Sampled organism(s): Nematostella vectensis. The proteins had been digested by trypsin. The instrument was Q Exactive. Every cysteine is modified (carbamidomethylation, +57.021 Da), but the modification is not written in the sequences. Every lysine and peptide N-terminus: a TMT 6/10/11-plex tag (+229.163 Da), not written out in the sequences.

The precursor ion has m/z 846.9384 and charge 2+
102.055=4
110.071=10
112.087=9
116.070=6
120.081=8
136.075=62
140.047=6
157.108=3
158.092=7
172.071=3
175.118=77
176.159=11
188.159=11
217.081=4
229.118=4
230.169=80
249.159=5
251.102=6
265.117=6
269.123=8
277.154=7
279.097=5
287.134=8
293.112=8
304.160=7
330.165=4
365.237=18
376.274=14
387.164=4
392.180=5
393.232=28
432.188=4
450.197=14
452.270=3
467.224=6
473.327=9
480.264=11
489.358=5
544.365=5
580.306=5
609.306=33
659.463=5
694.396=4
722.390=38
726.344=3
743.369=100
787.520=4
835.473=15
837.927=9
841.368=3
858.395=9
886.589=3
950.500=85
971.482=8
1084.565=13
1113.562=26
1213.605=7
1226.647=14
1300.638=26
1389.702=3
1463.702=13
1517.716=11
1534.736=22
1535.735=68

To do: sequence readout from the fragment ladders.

With m/z 846.9384 and charge 2+, the precursor has a neutral mass of 1691.862 Da.

y-ion ladder, read starting at the C-terminus, from H2O plus a proton (19.018):
y1 175.118: +156.100 = R
y2 304.160: +129.042 = E
y3 467.224: +163.064 = Y
y4 580.306: +113.082 = L/I
y5 743.369: +163.063 = Y
y6 858.395: +115.026 = D
y7 971.482: +113.087 = L/I
y8 1084.565: +113.083 = L/I
y9 1213.605: +129.040 = E
y10 1300.638: +87.033 = S
Whole peptide (MH+) minus the last y ion: 392.23 = Y with the terminal +229.16

Reading the b ions from the N-terminus, with a proton (1.007) as the start:
b1 393.232: +392.225 = Y with the terminal +229.16
b2 480.264: +87.032 = S
b3 609.306: +129.042 = E
b4 722.390: +113.084 = L/I
b5 835.473: +113.083 = L/I
b6 950.500: +115.027 = D
b7 1113.562: +163.062 = Y
b8 1226.647: +113.085 = L/I
b9 1389.702: +163.055 = Y
The gap from the last b ion to the whole peptide (MH+, less water) is 285.16, which corresponds to a gap that may be E + R, or V + W (this step gives no order)

We match the spectrum to YSELIDYLYER, calculated mass 1691.861 Da. The masses do not tell L from I, so that choice is not read from the ladders.

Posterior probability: 0.99
Identified fragments:
102.055  imm(E)
112.087  imm(R-NH3)
136.075  imm(Y)
157.108  y1-H2O
158.092  y1-NH3
175.118  y1
217.081  int(SE)
229.118  int(ID)
230.169  whole tag
249.159  int(YL-CO)
251.102  int(DY-CO)
265.117  int(YE-CO)
277.154  int(YL)
279.097  int(DY)
287.134  y2-NH3
293.112  int(YE)
304.160  y2
330.165  int(SEL)
365.237  a1
392.180  int(IDY)
393.232  b1
450.197  y3-NH3
452.270  a2
467.224  y3
480.264  b2
580.306  y4
609.306  b3
694.396  a4
722.390  b4
726.344  y5-NH3
743.369  y5
835.473  b5
837.927  p-H2O^2
841.368  y6-NH3
858.395  y6
950.500  b6
971.482  y7
1084.565  y8
1113.562  b7
1213.605  y9
1226.647  b8
1300.638  y10
1389.702  b9